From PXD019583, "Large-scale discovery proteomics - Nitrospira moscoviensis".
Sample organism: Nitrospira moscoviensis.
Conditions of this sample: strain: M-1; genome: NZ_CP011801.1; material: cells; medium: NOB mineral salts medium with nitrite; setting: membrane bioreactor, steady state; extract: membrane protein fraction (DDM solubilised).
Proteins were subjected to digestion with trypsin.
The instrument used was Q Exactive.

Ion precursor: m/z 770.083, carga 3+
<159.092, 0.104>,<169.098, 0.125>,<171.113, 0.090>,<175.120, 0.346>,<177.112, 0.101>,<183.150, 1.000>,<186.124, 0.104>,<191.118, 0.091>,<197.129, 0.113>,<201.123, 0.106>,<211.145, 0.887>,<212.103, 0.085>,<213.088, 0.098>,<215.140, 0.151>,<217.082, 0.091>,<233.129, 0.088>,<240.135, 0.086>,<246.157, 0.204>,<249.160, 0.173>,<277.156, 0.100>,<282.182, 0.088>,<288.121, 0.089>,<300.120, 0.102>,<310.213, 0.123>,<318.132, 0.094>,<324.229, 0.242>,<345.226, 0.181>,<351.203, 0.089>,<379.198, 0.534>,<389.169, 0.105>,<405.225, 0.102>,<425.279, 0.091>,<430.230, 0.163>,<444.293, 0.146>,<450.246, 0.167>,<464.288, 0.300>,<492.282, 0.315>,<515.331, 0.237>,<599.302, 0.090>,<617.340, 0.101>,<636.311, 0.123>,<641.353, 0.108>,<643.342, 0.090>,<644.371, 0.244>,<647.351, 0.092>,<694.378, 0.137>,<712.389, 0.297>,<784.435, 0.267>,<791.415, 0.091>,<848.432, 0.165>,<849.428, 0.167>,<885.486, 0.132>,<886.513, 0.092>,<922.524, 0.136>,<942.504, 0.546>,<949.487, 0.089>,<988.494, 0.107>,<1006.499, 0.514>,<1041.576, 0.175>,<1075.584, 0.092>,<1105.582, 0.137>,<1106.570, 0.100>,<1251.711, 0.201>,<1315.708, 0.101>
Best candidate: (pyro)-QAVPLITSEAPLVGTGM(ox)EAVVAR (prob. 99%)
Mods: cyclisation to pyroglutamate on the N-terminus and oxidation on M17 | Formula: C101H170N26O33S | Monoisotopic mass: 2307.2144 Da | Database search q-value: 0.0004 | Measured neutral mass: 2307.227 Da | Residues whose order the peaks leave open: Q1-P4, I6-A10, P11-L12
Annotated peaks: 942.504 = y10-CH4SO | 379.198 = b4 | 1006.499 = y10 | 175.120 = y1 | 492.282 = b5 | 464.288 = a5 | 784.435 = y8-CH4SO | 644.371 = y6 | 324.229 = int PLI | 515.331 = y5 | 246.157 = y2 | 1251.711 = y13-CH4SO | 345.226 = y3 | 1041.576 = y11-CH4SO | 849.428 = y8 M+1 | 848.432 = y8 | 444.293 = y4 | 1105.582 = y11 | 885.486 = y9-CH4SO | 310.213 = int VPL | 641.353 = int PLITSE | 988.494 = y10-H2O | 389.169 = int TSEA | 300.120 = int TSE-H2O | 1315.708 = y13 | 318.132 = int TSE | 425.279 = int PLIT | 791.415 = y7 | 288.121 = int SEA | 949.487 = y9 | 351.203 = a4 | 282.182 = int APL